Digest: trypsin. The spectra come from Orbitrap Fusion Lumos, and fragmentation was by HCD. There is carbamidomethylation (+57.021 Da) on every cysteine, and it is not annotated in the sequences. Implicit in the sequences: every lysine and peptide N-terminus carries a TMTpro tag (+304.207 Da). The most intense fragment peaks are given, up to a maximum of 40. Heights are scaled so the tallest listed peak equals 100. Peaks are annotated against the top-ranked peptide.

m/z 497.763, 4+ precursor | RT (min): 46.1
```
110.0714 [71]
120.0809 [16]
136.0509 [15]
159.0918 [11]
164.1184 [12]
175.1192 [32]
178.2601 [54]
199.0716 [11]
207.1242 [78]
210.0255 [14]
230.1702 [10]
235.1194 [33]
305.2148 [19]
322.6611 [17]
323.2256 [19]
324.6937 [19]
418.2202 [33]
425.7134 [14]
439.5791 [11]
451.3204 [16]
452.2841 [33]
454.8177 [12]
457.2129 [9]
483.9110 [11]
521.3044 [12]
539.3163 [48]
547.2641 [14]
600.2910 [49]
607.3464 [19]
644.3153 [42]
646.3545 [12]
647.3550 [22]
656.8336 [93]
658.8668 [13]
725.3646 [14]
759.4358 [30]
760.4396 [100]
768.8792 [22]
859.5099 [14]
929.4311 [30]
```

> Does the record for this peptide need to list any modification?
Nope.

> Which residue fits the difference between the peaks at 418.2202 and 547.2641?
The match is glutamate (E): gap 129.0439, residue mass 129.0426.

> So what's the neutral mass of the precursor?
Subtract 1.00728 from the m/z and multiply the result by 4: 1987.023 Da.

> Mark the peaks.
175.1192 [y(1)], 418.2202 [y(3)], 547.2641 [y(4)], 644.3153 [y(5)], 322.6611 [y(5) 2+], 929.4311 [y(8)], 600.2910 [y(10) 2+], 656.8336 [y(11) 2+], 725.3646 [y(12) 2+], 483.9110 [y(12) 3+], 768.8792 [y(13) 2+], 452.2841 [b(1)], 539.3163 [b(2)], 607.3464 [b(8) 2+], 521.3044 [b(2)-H2O], 110.0714 [H immonium], 120.0809 [F immonium], 159.0918 [W immonium], 305.2148 [whole tag]

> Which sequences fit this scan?
* FSHLNRPGMPEGWR: near certain